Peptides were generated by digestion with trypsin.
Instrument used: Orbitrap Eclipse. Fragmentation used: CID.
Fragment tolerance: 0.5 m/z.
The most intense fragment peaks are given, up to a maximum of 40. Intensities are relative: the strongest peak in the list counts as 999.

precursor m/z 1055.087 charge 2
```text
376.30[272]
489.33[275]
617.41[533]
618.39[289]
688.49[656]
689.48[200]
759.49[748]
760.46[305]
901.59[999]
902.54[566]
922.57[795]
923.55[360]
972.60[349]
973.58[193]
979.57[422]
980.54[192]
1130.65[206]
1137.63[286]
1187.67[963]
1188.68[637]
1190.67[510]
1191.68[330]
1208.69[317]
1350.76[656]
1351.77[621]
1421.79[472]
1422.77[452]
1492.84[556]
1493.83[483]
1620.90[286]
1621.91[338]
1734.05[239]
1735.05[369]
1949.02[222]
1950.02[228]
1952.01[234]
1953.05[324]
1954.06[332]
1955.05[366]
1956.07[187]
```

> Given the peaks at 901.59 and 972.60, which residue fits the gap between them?
The difference is 71.01, which corresponds to alanine (A), residue mass 71.04.

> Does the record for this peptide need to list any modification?
Yes, it has a TMTpro tag on the N-terminus.

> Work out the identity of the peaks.
376.30: b1, 489.33: b2, 617.41: b3, 618.39: y6, 688.49: b4, 689.48: b4 M+1, 759.49: b5, 760.46: b5 M+1, 901.59: y9, 902.54: y9 M+1, 922.57: b6, 923.55: b6 M+1, 972.60: y10, 973.58: y10 M+1, 979.57: b7, 980.54: b7 M+1, 1130.65: y12, 1137.63: b9, 1187.67: y13, 1188.68: y13 M+1, 1190.67: b10-18, 1191.68: b10-18 M+1, 1208.69: b10, 1350.76: y14, 1351.77: y14 M+1, 1421.79: y15, 1422.77: y15 M+1, 1492.84: y16, 1493.83: y16 M+1, 1620.90: y17, 1621.91: y17 M+1, 1734.05: y18

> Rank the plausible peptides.
  (+304.21)-ALQAAYGASAPSVTSAALR	confident, 99%

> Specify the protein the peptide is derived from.
Aflatoxin B1 aldehyde reductase member 2 (AKR7A2, O43488), residues 279 to 297.

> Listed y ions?
y6, y9, y10, y12, y13, y14, y15, y16, y17 and y18.

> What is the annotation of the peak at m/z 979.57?
The identity of the m/z 979.57 peak is b7: the first 7 residues (ALQAAYG), charge 1+.